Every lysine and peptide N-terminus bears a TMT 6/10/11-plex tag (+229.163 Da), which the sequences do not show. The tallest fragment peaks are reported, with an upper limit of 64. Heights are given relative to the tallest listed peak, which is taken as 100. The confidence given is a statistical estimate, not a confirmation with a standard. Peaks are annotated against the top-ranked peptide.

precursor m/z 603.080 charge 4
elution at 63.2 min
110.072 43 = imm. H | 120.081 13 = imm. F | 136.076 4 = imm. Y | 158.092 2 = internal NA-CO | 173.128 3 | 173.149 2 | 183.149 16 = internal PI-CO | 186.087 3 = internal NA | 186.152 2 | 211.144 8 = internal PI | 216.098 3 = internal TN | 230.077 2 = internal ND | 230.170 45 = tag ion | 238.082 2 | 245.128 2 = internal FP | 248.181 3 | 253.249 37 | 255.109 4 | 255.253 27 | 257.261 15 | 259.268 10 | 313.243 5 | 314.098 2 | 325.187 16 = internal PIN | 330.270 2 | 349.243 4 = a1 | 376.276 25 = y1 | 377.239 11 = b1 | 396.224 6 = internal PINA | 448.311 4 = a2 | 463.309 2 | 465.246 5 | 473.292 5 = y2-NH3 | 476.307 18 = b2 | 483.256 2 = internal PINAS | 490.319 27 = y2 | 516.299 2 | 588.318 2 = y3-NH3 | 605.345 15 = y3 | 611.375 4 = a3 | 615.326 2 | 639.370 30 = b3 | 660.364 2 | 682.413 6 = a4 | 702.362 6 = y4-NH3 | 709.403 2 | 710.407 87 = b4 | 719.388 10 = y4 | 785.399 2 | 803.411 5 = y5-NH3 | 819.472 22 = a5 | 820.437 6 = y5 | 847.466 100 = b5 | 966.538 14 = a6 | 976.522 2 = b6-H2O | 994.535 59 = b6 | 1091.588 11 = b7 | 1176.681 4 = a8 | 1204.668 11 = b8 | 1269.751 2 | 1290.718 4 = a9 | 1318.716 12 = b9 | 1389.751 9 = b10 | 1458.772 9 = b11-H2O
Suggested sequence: FVYAHFPINASITNDNK
Certainty: almost certain, 99%
Modified residues: only the fixed ones; Elemental formula: C106[13C]8H171N25[15N]2O30; Calculated monoisotopic mass: 2408.2894 Da; Share of listed intensity explained: 84%; Bond coverage: 15 of 16; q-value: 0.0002; Source protein: 60S ribosomal protein L9 (KIW84_052217, A0A9D5AEV2); Position in protein: 144-160; Order not fixed by the main ion series: S11-I12

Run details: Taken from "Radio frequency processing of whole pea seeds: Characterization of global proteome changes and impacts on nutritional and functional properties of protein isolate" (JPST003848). The origin of the sample is Lathyrus oleraceus subsp. oleraceus. Sample conditions: material: seed protein isolate. Protease: trypsin. MS instrument: Q Exactive.